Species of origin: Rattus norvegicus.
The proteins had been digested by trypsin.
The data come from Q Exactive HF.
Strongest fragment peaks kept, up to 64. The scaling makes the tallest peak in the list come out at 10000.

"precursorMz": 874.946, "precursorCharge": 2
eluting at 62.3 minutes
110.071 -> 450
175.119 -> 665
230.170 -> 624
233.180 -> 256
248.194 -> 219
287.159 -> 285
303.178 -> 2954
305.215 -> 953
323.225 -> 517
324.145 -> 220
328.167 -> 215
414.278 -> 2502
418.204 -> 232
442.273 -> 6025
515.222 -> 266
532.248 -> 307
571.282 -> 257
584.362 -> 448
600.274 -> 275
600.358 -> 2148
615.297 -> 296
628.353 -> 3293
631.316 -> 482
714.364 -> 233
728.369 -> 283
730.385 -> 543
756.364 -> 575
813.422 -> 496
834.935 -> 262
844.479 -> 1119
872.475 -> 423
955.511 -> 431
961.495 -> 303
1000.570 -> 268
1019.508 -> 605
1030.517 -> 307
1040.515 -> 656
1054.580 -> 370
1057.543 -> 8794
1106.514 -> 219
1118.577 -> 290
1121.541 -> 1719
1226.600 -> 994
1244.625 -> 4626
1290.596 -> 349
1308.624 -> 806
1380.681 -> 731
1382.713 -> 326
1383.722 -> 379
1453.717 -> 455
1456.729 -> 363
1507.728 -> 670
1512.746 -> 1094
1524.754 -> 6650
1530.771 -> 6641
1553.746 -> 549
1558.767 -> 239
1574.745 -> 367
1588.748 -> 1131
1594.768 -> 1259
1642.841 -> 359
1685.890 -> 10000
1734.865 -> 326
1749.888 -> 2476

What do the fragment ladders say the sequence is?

The precursor at m/z 874.946 with charge 2+ has a neutral mass of 1747.877 Da.

y series read C-terminus first; origin at water plus a proton (19.018):
y1 175.119: +156.101 = R
y(n) 303.178: +128.059 = perhaps Q, or A + G (order unknown)
y(n) 418.204: +115.026 = D
y(n) 532.248: +114.044 = N
y(n) 631.316: +99.068 = V
y(n) 730.385: +99.069 = V
y(n) 1121.541: +391.156 = unidentified residues
The whole peptide (MH+) lies 627.34 above the last y ion, matching perhaps H + W, after taking off the terminal +304.21 (order unknown)

Series: b; read from: N-terminus; start: a proton (1.007):
b1 442.273: +441.266 = H with the terminal +304.21
b2 628.353: +186.080 = W
b4 872.475: +244.122 = perhaps F + P, or L/I + M (order unknown)
b5 1019.508: +147.033 = M(+15.99)
b6 1118.577: +99.069 = V

Sequence with mass gaps: [TMTpro]-HW(244.122 Da)M[Oxidation]VVND(128.059 Da)R.

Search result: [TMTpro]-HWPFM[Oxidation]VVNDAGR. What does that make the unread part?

244.122 = PF (calculated 244.121)
128.059 = AG (calculated 128.059)
Whole peptide: calculated 1747.879 Da, measured 1747.877.

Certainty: 99%
Ion assignments:
175.12 → y(1)
303.18 → y(3)
418.20 → y(4)
532.25 → y(5)
631.32 → y(6)
730.39 → y(7)
1121.54 → y(10)
442.27 → b(1)
628.35 → b(2)
872.48 → b(4)
1019.51 → b(5)
1118.58 → b(6)
515.22 → y(5)-NH3
813.42 → y(8)-CH4SO
1057.54 → y(10)-CH4SO
1290.60 → y(11)-NH3
955.51 → b(5)-CH4SO
1054.58 → b(6)-CH4SO
1382.71 → b(9)-CH4SO
414.28 → a(1)
600.36 → a(2)
844.48 → a(4)
110.07 → immonium H
305.22 → cleaved tag
1383.72 → b(9)-CH4SO isotope